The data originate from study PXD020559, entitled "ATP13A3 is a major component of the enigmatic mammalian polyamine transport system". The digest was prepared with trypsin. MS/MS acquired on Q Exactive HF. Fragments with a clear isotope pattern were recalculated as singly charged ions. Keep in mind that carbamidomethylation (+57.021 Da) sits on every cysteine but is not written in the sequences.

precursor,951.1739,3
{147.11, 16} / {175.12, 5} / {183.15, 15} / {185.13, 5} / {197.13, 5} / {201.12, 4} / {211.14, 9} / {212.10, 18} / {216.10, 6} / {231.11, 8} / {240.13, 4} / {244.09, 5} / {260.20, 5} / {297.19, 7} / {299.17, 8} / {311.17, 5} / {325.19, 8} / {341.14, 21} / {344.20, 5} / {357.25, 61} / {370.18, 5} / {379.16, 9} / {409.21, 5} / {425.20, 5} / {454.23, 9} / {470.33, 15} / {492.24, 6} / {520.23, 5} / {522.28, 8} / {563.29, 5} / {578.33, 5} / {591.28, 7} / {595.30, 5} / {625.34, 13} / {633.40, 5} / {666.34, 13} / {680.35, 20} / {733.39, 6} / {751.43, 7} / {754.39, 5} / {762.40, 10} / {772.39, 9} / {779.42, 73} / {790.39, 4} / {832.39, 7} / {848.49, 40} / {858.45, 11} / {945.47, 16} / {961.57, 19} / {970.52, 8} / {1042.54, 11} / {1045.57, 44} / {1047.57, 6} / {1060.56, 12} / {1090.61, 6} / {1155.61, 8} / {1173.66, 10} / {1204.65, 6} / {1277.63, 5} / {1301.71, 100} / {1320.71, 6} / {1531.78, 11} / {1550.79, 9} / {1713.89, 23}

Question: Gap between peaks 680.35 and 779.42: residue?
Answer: Spacing 99.07 -> valine (V), residue mass 99.07.

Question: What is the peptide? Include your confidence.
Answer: IANLMHVPPSLFTEPNEISQYLPIK [0.99]

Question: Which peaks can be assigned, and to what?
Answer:
- 147.11: y1
- 260.20: y2
- 357.25: y3
- 470.33: y4
- 633.40: y5
- 848.49: y7
- 961.57: y8
- 1090.61: y9
- 1204.65: y10
- 1301.71: y11
- 1531.78: y13
- 185.13: b2
- 299.17: b3
- 680.35: b6
- 779.42: b7
- 1060.56: b10
- 1320.71: b12
- 1550.79: b14
- 762.40: b7-NH3
- 858.45: b8-H2O
- 1042.54: b10-H2O
- 522.28: b10-NH3(2+)
- 578.33: b11-H2O(2+)
- 751.43: a7
- 183.15: internal-LP-CO
- 197.13: internal-VP
- 201.12: internal-SL
- 211.14: internal-LP
- 212.10: internal-PN
- 216.10: internal-SQ
- 244.09: internal-NE
- 341.14: internal-EPN
- 379.16: internal-SQY
- 454.23: internal-PNEI
- 492.24: internal-ISQY

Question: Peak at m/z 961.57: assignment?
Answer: The ion observed at m/z 961.57 is y8. It represents the last 8 residues (ISQYLPIK), charge 1+.